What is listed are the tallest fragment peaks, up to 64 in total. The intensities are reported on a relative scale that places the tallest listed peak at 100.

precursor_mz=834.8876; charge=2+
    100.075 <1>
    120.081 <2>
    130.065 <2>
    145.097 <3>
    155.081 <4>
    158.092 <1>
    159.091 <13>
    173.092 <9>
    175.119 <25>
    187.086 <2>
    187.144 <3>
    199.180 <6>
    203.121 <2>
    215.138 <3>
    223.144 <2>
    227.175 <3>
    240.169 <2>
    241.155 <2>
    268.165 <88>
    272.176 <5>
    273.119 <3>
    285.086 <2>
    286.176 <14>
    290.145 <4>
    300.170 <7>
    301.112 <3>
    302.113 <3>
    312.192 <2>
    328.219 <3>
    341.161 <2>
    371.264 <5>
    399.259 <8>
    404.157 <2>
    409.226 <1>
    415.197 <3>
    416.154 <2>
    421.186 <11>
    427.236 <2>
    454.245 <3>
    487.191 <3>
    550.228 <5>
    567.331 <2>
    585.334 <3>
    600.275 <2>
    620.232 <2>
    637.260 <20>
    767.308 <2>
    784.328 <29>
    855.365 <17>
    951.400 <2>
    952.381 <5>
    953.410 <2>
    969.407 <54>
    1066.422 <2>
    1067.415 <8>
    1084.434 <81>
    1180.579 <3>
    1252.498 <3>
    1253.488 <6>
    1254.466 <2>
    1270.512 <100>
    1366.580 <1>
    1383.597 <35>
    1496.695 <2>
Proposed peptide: ATILWDNAFSEMDR
Est. probability: 0.99
Precursor mass error: -0.4 ppm; Share of listed intensity explained: 95%; Backbone bonds with an ion: 12 of 13; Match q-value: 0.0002; Stretches of unproven order: A1-T2
Assigned peaks: y1 175.119; y2 290.145; y3 421.186; y4 550.228; y5 637.260; y6 784.328; y7 855.365; y8 969.407; y9 1084.434; y10 1270.512; y11 1383.597; b2 173.092; b3 286.176; b4 399.259; b5 585.334; y1-NH3 158.092; y2-NH3 273.119; y3-NH3 404.157; y5-NH3 620.232; y6-NH3 767.308; y8-H2O 951.400; y8-NH3 952.381; y9-H2O 1066.422; y9-NH3 1067.415; y10-H2O 1252.498; y10-NH3 1253.488; y11-NH3 1366.580; b2-H2O 155.081; b3-H2O 268.165; b5-H2O 567.331; a2 145.097; a4 371.264; internal TI-CO 187.144; internal IL-CO 199.180; internal TI 215.138; internal IL 227.175; internal LW-CO 272.176; internal LW 300.170; internal DNA 301.112; internal WD 302.113; internal TIL 328.219; internal LWD 415.197; internal WDN 416.154; internal WDNA 487.191; immonium F 120.081; immonium W 159.091

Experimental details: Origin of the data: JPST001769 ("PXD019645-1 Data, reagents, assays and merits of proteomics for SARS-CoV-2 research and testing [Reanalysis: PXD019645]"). Proteins were proteolysed with trypsin. These spectra were measured on Orbitrap Fusion Lumos.